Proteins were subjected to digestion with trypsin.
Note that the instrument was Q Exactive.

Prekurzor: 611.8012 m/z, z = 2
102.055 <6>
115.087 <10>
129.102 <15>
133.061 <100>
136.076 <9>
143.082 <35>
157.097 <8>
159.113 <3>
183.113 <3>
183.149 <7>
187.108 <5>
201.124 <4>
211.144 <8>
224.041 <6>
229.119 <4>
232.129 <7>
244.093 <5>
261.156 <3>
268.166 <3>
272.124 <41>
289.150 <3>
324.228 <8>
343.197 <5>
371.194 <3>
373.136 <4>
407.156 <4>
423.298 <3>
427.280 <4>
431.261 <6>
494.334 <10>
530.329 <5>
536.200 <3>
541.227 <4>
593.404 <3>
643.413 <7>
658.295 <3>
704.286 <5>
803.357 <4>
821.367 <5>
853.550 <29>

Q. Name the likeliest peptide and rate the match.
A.
  VSVEDQYIGVN	99%

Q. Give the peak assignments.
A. y1 133.061, y2 232.129, y3 289.150, b2 187.108, b7 821.367, y3-NH3 272.124, b3-H2O 268.166, b7-H2O 803.357, a2 159.113, int. GV-CO 129.102, int. GV 157.097, int. VE-CO 201.124, int. VE 229.119, int. DQ 244.093, int. EDQ 373.136, int. DQY 407.156, int. EDQY 536.200, immonium E 102.055, immonium Y 136.076

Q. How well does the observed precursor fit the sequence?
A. Taking 611.8011 as the calculated m/z, the error equals +0.1 ppm.

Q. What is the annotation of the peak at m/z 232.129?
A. That's y2 at m/z 232.129, in other words the last 2 residues (VN), charge 1+.

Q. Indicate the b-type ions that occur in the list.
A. b2 and b7.